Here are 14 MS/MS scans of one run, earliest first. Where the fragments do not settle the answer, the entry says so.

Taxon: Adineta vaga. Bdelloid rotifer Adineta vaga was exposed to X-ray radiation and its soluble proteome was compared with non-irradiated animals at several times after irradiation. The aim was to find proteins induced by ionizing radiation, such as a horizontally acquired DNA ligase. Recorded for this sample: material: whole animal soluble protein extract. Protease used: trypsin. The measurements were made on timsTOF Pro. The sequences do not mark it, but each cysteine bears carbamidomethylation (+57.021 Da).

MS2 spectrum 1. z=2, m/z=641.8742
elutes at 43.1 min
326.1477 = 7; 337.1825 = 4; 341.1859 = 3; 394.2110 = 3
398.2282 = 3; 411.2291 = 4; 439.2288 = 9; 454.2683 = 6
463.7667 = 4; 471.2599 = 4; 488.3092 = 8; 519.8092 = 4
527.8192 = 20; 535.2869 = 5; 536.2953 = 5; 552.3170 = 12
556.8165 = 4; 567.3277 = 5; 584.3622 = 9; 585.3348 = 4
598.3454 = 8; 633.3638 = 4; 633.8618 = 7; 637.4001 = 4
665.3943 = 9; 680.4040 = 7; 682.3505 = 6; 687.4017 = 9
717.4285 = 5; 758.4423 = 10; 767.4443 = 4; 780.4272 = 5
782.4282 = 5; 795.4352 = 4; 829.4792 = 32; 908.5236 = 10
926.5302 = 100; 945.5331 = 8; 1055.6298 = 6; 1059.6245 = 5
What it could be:
1. DLKPNNLLIDK (confident)
Mass error: +3.6 ppm
Annotated peaks:
  326.1477 PNN internal
  398.2282 b7++
  439.2288 PNNL internal
  454.2683 b4+
  463.7667 y8++
  488.3092 y4+
  527.8192 y9++
  552.3170 PNNLL internal
  584.3622 y10++
  633.3638 precursor-NH3++
  682.3505 b6+
  767.4443 a7+
  795.4352 b7+
  829.4792 y7+
  908.5236 b8+
  926.5302 y8+

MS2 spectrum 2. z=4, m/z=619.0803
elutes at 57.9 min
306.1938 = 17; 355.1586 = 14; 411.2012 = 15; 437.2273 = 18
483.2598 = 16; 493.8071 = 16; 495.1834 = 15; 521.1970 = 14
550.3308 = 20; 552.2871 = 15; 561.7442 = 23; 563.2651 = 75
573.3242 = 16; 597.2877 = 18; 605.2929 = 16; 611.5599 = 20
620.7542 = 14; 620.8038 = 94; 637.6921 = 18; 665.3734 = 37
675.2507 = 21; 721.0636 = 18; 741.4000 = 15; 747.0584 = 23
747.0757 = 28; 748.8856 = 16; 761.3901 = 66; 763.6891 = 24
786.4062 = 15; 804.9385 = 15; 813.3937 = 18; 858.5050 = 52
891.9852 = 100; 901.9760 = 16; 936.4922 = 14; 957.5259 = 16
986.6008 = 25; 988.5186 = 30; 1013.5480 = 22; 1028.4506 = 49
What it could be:
1. SFDVNKPGAEVDDLKGGVAGGSILK (fairly confident)
Mass error: +2.5 ppm
Annotated peaks:
  493.8071 y11++
  637.6921 y20+++
  665.3734 y14++
  747.0757 y23+++
  858.5050 y10+
  891.9852 y19++
  986.6008 y11+

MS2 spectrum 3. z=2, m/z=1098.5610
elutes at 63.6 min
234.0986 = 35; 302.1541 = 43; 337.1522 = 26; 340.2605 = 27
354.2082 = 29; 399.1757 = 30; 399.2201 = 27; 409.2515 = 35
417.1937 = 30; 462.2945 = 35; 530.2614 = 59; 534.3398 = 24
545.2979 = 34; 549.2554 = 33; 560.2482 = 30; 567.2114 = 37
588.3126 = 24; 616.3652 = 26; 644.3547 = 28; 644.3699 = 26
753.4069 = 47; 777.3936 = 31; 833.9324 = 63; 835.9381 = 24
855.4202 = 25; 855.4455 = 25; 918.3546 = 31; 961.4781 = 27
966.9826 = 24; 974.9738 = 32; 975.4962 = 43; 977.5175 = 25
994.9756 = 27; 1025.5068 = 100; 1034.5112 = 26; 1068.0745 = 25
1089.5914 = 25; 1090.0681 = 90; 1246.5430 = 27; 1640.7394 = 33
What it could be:
1. LMGLDLPDGGHLSHGYATLTK (fairly confident)
Mass error: +1.3 ppm
Annotated peaks:
  302.1541 b3+
  462.2945 y4+
  530.2614 b5+
  753.4069 y7+
  777.3936 y15++
  833.9324 y16++
  855.4202 b8+
  974.9738 b19++
  977.5175 y9+
  1025.5068 b20++

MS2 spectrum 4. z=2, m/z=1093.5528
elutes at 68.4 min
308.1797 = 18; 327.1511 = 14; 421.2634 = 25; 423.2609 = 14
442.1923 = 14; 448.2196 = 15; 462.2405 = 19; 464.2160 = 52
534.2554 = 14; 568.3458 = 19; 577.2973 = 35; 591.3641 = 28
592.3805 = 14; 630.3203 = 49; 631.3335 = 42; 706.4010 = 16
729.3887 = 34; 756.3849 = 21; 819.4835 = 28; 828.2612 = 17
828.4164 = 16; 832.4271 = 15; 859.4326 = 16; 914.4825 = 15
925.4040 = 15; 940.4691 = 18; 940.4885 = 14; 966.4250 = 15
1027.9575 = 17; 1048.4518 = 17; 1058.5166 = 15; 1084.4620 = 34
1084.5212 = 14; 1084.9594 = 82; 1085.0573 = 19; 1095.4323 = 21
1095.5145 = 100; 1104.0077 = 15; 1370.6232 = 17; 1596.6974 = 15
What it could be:
1. GHIIGIDLGTTNSCVAIMEGK (fairly confident)
Mass error: +1.8 ppm
Annotated peaks:
  308.1797 b3+
  421.2634 b4+
  464.2160 y4+
  577.2973 y5+
  591.3641 b6+
  630.3203 y6-H2O+
  631.3335 b13-H2O++
  706.4010 b7+
  729.3887 y7-H2O+
  819.4835 b8+
  1085.0573 precursor-NH3++

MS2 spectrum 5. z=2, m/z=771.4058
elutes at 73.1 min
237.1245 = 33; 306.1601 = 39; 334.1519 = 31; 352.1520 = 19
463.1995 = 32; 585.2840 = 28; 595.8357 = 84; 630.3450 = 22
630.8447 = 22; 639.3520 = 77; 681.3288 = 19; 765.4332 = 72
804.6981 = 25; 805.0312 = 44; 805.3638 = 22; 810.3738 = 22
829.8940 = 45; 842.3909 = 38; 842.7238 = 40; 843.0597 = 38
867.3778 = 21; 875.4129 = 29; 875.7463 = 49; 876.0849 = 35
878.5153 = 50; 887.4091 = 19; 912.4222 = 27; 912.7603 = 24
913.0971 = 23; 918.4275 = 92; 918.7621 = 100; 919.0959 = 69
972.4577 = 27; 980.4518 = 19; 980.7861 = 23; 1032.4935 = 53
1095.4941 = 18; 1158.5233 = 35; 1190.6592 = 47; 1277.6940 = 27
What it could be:
1. TYSPSQIGAFVLMK (fairly confident)
Mass error: +0.7 ppm
Annotated peaks:
  237.1245 a2+
  352.1520 b3+
  595.8357 y11++
  630.3450 y12-H2O++
  630.8447 y12-NH3++
  639.3520 y12++
  765.4332 y7+
  878.5153 y8+
  1190.6592 y11+
  1277.6940 y12+

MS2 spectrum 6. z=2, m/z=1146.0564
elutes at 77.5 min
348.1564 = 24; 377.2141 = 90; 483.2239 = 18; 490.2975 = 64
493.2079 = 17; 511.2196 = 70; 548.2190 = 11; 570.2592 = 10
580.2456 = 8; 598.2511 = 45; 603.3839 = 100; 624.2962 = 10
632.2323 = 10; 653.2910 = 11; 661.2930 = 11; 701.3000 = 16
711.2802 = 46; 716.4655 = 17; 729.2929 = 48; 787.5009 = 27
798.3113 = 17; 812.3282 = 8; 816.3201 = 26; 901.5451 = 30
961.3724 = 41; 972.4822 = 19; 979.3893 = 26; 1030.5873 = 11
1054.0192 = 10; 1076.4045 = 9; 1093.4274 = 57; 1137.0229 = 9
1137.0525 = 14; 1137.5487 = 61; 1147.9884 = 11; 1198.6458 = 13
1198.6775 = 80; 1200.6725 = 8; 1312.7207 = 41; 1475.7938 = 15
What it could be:
1. AP(+15.99)YYSMSYNPAENAIILTTR (leaning)
2. APYYSM(+15.99)SYNPAENAIILTTR (doubtful)
The doubt is over which residue is modified.
Annotated peaks (top candidate):
  348.1564 b3+
  377.2141 y3+
  483.2239 a4+
  490.2975 y4+
  493.2079 b4-H2O+
  511.2196 b4+
  570.2592 a5+
  580.2456 b5-H2O+
  598.2511 b5+
  603.3839 y5+
  701.3000 a6+
  711.2802 b6-H2O+
  716.4655 y6+
  729.2929 b6+
  787.5009 y7+
  798.3113 b7-H2O+
  816.3201 b7+
  901.5451 y8+
  961.3724 b8-H2O+
  972.4822 y17++
  979.3893 b8+
  1030.5873 y9+
  1054.0192 y18++
  1076.4045 b9-NH3+
  1093.4274 b9+
  1137.0525 precursor-H2O++
  1137.5487 precursor-NH3++
  1198.6775 y11+
  1312.7207 y12+
  1475.7938 y13+

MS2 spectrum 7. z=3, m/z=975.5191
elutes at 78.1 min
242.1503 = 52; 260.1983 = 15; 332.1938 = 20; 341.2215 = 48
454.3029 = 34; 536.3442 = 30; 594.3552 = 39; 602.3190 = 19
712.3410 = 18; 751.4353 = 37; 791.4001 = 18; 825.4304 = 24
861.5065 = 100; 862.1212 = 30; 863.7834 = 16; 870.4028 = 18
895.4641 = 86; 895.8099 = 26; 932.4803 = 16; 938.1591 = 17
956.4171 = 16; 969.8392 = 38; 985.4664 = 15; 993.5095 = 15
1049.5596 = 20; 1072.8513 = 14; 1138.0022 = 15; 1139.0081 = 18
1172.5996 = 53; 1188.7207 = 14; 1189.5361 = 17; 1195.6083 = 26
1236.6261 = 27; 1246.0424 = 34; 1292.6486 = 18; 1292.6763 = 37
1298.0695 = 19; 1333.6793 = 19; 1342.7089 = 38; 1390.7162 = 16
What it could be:
1. IQVLQNMIHCADLSNPTKPLDIYIK (fairly confident)
Mass error: +1.9 ppm
Annotated peaks:
  242.1503 b2+
  260.1983 y2+
  341.2215 b3+
  454.3029 b4+
  536.3442 y4+
  594.3552 y10++
  602.3190 PLDIY internal
  712.3410 b12++
  751.4353 y13++
  861.5065 y7+
  969.8392 precursor-NH3+++
  1049.5596 y18++
  1292.6763 y22++
  1333.6793 y23-NH3++

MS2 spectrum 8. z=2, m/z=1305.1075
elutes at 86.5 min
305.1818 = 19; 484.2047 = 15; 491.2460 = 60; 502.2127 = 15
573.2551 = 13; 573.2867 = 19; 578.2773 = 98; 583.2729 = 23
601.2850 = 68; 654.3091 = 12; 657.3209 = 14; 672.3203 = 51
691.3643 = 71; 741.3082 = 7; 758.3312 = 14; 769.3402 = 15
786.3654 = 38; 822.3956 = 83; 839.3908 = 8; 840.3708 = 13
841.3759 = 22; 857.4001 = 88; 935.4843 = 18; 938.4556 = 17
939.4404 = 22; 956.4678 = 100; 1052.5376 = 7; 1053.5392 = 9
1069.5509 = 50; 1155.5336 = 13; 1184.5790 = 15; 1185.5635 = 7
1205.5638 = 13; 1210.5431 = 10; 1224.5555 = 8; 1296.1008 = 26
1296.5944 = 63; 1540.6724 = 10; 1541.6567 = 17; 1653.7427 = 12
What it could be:
1. AEVSDVANAVLDNADCIM(+15.99)LSGETAK (fairly confident)
Mass error: +0.3 ppm
Annotated peaks:
  484.2047 b5-H2O+
  502.2127 b5+
  573.2867 a6+
  583.2729 b6-H2O+
  601.2850 b6+
  654.3091 b7-H2O+
  672.3203 b7+
  769.3402 b8-NH3+
  786.3654 b8+
  839.3908 b9-H2O+
  840.3708 b9-NH3+
  857.4001 b9+
  938.4556 b10-H2O+
  939.4404 b10-NH3+
  956.4678 b10+
  1069.5509 b11+
  1155.5336 y22++
  1184.5790 b12+
  1296.1008 precursor-H2O++
  1296.5944 precursor-NH3++
  1540.6724 y14+
  1653.7427 y15+

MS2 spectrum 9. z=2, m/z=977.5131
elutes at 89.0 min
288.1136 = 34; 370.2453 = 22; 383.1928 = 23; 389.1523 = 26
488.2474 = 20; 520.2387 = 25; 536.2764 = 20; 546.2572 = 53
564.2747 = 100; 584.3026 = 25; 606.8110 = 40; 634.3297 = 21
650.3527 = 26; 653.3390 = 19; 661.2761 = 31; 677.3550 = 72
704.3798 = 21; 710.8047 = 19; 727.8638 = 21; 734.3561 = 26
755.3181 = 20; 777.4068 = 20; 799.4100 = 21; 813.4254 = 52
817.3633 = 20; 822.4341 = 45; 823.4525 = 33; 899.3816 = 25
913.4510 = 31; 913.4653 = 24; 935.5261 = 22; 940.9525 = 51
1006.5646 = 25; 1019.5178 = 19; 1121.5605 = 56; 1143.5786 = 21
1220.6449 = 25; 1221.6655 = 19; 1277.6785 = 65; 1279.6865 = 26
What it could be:
1. GTELYLGVDALGLNIYDK (fairly confident)
Mass error: +1.1 ppm
Annotated peaks:
  288.1136 b3+
  383.1928 b4-H2O+
  536.2764 a5+
  546.2572 b5-H2O+
  564.2747 b5+
  634.3297 y5-H2O+
  677.3550 b6+
  777.4068 y14++
  822.4341 y7+
  935.5261 y8+
  1006.5646 y9+
  1019.5178 b10+
  1220.6449 y11+
  1277.6785 y12+

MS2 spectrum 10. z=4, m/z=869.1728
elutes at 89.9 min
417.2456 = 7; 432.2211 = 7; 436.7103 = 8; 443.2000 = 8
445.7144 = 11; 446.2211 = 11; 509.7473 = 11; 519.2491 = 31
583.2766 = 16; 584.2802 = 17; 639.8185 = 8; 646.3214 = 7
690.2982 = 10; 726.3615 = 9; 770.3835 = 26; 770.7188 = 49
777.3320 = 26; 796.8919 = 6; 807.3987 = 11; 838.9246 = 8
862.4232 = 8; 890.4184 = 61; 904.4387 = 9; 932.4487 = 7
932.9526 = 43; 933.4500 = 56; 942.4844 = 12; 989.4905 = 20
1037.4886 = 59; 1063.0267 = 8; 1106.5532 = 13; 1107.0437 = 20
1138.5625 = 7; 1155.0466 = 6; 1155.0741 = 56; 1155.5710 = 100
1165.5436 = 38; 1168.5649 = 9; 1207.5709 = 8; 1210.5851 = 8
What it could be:
1. FRCPESLFQPSFLGMEVAGIHETTFNSIMK (fairly confident)
Mass error: +0.1 ppm
Annotated peaks:
  436.7103 b7-H2O++
  445.7144 b7++
  519.2491 b8++
  583.2766 b9++
  690.2982 b5+
  770.3835 y21+++
  770.7188 y21+++ 13C
  777.3320 b6+
  796.8919 b13-NH3++
  838.9246 y15++
  862.4232 a7+
  890.4184 b7+
  904.4387 y16++
  932.9526 y17++
  933.4500 y17++ 13C
  989.4905 y18++
  1037.4886 b8+
  1063.0267 y19++
  1106.5532 y20++
  1155.0741 y21++
  1155.5710 y21++ 13C
  1165.5436 b9+
  1207.5709 y10+
  1210.5851 y22-NH3++

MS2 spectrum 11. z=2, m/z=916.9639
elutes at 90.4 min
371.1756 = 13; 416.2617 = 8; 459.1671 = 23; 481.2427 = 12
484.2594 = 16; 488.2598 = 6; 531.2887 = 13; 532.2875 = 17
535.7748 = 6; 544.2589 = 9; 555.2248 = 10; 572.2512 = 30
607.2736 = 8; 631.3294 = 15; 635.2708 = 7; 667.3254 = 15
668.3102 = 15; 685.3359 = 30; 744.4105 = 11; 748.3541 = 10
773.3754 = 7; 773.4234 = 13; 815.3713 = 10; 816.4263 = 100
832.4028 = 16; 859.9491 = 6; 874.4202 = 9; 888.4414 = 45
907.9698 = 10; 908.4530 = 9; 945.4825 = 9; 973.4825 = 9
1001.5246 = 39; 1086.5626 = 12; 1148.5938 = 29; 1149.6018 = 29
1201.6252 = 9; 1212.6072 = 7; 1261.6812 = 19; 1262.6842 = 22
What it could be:
1. NSPCILFIDEIDAIGR (confident)
Mass error: -0.3 ppm
Annotated peaks:
  371.1756 PCI internal
  416.2617 y4+
  459.1671 b4+
  484.2594 PCIL internal
  531.2887 y5+
  544.2589 a5+
  555.2248 b5-NH3+
  572.2512 b5+
  631.3294 PCILF internal
  667.3254 b6-H2O+
  668.3102 b6-NH3+
  685.3359 b6+
  744.4105 PCILFI internal
  773.4234 y7+
  815.3713 b7-NH3+
  816.4263 y14++
  832.4028 b7+
  859.9491 y15++
  888.4414 y8+
  907.9698 precursor-H2O++
  908.4530 precursor-NH3++
  945.4825 b8+
  1001.5246 y9+
  1148.5938 y10+
  1149.6018 y10+ 13C
  1261.6812 y11+
  1262.6842 y11+ 13C
Another precursor seems to contribute: DQIDYILVTCYVGFK (2+), giving b5+ 635.2708, b6+ 748.3541, y8+ 973.4825, y9+ 1086.5626

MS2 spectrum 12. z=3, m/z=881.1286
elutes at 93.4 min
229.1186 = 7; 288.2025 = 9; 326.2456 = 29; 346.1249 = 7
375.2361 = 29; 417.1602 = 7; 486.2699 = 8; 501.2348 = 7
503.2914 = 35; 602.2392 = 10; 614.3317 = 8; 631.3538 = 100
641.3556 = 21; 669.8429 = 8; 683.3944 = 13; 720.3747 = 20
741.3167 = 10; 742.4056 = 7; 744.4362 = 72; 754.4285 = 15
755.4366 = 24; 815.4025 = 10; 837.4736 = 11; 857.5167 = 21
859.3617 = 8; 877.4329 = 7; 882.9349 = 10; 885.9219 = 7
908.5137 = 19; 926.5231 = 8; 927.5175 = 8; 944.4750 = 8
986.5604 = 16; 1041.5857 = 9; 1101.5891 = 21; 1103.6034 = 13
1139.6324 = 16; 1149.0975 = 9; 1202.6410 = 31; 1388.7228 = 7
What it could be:
1. ILVIDEATANVDNATDELIQKSIR (fairly confident)
Mass error: -12.5 ppm
Annotated peaks:
  288.2025 y2+
  326.2456 b3+
  346.1249 TDE internal
  375.2361 y3+
  417.1602 DEAT internal
  683.3944 b6+
  754.4285 b7+
  837.4736 b8-H2O+
  908.5137 b9-H2O+
  926.5231 b9+
  944.4750 y17++
  1139.6324 b11+

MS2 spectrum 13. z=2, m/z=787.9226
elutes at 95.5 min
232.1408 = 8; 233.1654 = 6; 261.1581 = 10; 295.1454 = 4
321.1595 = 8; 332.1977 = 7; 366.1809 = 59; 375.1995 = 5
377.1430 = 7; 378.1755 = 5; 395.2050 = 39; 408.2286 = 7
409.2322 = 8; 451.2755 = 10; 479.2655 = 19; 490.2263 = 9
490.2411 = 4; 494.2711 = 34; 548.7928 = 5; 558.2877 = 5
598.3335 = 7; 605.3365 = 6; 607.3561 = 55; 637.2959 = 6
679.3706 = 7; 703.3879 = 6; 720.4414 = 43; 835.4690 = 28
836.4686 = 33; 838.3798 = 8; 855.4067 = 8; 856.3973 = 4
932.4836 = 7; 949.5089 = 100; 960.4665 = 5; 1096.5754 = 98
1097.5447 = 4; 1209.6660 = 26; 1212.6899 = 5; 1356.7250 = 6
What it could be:
1. AFFLFNDILVYGR (confident)
Mass error: +0.9 ppm
Annotated peaks:
  232.1408 y2+
  233.1654 FL-CO internal
  261.1581 FL internal
  295.1454 FF internal
  366.1809 b3+
  377.1430 FND internal
  378.1755 y3-NH3+
  395.2050 y3+
  408.2286 FFL internal
  409.2322 y7-H2O++
  479.2655 b4+
  490.2263 LFND internal
  494.2711 y4+
  548.7928 y9++
  605.3365 y10++
  607.3561 y5+
  720.4414 y6+
  835.4690 y7+
  838.3798 b7-NH3+
  855.4067 b7+
  932.4836 y8-NH3+
  949.5089 y8+
  1096.5754 y9+
  1209.6660 y10+
  1356.7250 y11+

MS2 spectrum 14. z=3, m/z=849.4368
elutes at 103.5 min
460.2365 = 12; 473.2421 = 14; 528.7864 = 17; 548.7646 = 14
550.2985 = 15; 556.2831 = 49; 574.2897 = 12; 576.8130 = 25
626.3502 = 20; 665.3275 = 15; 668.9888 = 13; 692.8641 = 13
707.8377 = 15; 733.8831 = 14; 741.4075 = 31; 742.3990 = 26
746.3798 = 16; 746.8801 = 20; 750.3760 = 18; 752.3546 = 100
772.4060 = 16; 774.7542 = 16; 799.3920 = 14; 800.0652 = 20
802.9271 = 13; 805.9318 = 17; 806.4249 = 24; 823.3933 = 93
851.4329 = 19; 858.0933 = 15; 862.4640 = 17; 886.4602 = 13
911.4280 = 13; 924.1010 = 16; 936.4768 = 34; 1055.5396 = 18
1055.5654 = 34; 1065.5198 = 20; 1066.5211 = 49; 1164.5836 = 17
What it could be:
1. QLLEELSELPVMVELASDFLDR (fairly confident)
Mass error: -3.9 ppm
Annotated peaks:
  460.2365 y8-NH3++
  473.2421 MVEL internal
  550.2985 y4+
  556.2831 PVMVE internal
  574.2897 y10-NH3++
  665.3275 y5+
  746.3798 y13++
  746.8801 y13++ 13C
  752.3546 y6+
  802.9271 y14++
  823.3933 y7+
  936.4768 y8+
  1055.5654 b9+
  1065.5198 y9+
  1164.5836 y10+